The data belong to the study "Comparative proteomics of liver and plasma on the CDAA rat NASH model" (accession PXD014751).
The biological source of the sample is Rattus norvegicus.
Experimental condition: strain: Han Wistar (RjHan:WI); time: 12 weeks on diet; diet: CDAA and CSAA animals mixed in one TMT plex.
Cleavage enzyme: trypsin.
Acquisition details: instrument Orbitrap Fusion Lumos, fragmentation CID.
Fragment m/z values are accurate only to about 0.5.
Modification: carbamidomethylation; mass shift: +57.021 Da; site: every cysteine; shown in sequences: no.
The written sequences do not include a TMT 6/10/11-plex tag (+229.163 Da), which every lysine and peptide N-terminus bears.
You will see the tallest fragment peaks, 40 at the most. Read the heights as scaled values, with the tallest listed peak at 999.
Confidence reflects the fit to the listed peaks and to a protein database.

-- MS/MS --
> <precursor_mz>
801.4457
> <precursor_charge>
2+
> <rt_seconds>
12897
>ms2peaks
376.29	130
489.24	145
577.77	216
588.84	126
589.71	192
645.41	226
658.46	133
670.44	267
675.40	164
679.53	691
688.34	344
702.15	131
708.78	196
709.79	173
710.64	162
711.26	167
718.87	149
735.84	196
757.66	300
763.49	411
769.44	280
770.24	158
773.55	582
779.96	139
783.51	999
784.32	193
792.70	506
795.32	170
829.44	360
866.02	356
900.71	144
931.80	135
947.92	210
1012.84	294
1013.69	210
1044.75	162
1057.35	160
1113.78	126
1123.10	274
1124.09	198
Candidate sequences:
- MALLDNLLAENR | 40%
Explained peaks:
489.24 y4
658.46 b4
773.55 b5
792.70 p-H2O 2+
829.44 y7
1057.35 y9
1113.78 b8